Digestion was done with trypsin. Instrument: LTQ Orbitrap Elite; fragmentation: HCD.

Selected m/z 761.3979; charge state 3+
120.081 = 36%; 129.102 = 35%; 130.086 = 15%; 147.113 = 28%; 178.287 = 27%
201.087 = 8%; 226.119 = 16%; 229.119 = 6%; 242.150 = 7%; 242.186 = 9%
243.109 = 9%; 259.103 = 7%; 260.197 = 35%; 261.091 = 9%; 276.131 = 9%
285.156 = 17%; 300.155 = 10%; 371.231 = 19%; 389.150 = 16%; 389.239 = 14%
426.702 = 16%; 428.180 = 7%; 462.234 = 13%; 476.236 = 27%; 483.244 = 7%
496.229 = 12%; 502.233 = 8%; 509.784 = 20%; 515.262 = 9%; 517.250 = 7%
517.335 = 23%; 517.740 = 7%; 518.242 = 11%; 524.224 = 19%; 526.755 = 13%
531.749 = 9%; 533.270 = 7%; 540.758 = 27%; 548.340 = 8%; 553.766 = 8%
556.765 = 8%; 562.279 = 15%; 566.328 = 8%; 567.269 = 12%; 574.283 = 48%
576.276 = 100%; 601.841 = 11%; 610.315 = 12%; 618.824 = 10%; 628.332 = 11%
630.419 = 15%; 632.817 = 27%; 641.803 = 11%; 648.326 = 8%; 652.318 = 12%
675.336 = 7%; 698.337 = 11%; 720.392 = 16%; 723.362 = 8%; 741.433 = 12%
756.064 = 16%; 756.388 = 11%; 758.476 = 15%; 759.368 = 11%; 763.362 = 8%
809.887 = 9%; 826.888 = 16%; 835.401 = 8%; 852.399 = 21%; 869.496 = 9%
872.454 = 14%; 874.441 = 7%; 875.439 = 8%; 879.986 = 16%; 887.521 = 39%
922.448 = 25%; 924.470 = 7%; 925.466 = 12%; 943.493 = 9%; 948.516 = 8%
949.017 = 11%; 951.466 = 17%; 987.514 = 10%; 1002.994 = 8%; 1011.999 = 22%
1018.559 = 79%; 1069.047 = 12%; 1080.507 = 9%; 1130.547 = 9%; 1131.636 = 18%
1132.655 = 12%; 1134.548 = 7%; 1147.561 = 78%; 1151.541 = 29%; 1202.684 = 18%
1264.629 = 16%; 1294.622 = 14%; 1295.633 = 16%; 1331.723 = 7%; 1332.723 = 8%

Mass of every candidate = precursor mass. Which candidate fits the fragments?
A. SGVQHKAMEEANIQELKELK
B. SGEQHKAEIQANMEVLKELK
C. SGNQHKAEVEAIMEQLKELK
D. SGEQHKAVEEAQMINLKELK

It's C: SGNQHKAEVEAIMEQLKELK. Count of matched b and y ions: 10 for A, 7 for B, 32 for C and 8 for D.

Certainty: 99%
Marked peaks: y1 = 147.113 | y2 = 260.197 | y3 = 389.239 | y4 = 517.335 | y5 = 630.419 | y6 = 758.476 | y7 = 887.521 | y8 = 1018.559 | y8 2+ = 509.784 | y9 = 1131.636 | y9 2+ = 566.328 | y10 = 1202.684 | y10 2+ = 601.841 | y11 = 1331.723 | y15 2+ = 879.986 | y16 2+ = 948.516 | b3 = 259.103 | b5 = 524.224 | b6 = 652.318 | b8 = 852.399 | b8 2+ = 426.702 | b9 = 951.466 | b9 2+ = 476.236 | b10 = 1080.507 | b10 2+ = 540.758 | b11 = 1151.541 | b11 2+ = 576.276 | b12 = 1264.629 | b12 2+ = 632.817 | b13 2+ = 698.337 | b15 2+ = 826.888 | b18 2+ = 1011.999 | y1-H2O = 129.102 | y1-NH3 = 130.086 | y2-H2O = 242.186 | y3-H2O = 371.231 | b10-H2O 2+ = 531.749 | b11-H2O 2+ = 567.269 | b18-H2O 2+ = 1002.994 | a5 = 496.229 | internal-AE = 201.087 | internal-EV = 229.119 | internal-QL = 242.150 | internal-NQ = 243.109 | internal-ME = 261.091 | internal-AEV = 300.155 | internal-MEQ = 389.150 | internal-IMEQ = 502.233 | y16 2+ 13C = 949.017 | y11 13C = 1332.723
Probably mixed in: IGNFTIQNVFPQSDGDSSKVK (3+, m/z 761.05): b3 = 285.156 | b5 = 533.270 | y5 = 548.340 | y7 = 720.392 | y9 = 922.448 | y11 = 1147.561 | y12 = 1294.622